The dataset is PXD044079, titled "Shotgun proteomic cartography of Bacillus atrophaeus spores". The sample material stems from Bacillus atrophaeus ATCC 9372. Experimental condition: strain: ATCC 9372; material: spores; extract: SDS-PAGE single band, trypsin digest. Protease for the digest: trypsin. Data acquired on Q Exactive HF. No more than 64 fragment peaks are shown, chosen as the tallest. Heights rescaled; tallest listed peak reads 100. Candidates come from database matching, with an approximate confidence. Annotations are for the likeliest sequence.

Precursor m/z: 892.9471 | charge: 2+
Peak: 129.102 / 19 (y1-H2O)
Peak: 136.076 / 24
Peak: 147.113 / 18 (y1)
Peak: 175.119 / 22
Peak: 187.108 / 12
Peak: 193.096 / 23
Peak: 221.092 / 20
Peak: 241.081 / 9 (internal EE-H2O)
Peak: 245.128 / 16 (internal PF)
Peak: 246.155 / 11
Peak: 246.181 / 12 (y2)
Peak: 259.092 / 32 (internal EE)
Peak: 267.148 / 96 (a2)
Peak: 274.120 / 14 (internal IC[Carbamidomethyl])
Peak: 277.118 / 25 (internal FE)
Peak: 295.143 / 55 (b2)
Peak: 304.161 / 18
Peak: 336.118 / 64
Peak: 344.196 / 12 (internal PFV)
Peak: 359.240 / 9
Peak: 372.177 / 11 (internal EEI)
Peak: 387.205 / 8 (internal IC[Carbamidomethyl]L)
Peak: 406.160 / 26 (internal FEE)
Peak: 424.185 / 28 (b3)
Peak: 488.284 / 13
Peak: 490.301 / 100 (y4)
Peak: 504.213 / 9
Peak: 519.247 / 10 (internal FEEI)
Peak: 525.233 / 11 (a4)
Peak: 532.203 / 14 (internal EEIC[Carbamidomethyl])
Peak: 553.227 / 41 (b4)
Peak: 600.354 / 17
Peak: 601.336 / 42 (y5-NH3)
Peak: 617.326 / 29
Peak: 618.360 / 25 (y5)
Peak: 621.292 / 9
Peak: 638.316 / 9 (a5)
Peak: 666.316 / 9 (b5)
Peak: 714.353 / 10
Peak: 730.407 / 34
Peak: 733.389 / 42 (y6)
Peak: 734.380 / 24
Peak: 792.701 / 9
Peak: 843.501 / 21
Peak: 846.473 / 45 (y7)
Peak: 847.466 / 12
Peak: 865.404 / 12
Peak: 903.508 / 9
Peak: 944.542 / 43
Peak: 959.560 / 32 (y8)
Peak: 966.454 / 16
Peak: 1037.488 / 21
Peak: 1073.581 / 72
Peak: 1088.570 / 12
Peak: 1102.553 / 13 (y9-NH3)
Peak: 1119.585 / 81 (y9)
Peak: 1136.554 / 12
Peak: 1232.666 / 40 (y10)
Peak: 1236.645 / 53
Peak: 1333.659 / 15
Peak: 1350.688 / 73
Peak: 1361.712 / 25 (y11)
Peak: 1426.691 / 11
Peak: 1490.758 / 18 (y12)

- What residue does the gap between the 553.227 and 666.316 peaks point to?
  The difference is 113.089, which corresponds to leucine or isoleucine (L/I), residue mass 113.084.

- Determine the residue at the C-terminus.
  K = lysine.

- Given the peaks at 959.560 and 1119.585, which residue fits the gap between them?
  Taking the difference yields 160.025, in agreement with cysteine (C) with carbamidomethylation, residue mass 160.031.

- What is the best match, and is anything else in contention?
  {"FFEEIC[Carbamidomethyl]LLDQPFVK": "99%"}

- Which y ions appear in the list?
  y1, y2, y4, y5, y6, y7, y8, y9, y10, y11 and y12.

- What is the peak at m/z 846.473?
  Ion y7 is the peak at m/z 846.473: the last 7 residues (LDQPFVK), charge 1+.

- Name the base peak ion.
  Ion y4 is the peak at m/z 490.301: the last 4 residues (PFVK), charge 1+.

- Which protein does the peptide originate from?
  Elongation factor Ts (tsf, A0ABM5LWE4), residues 234 to 247.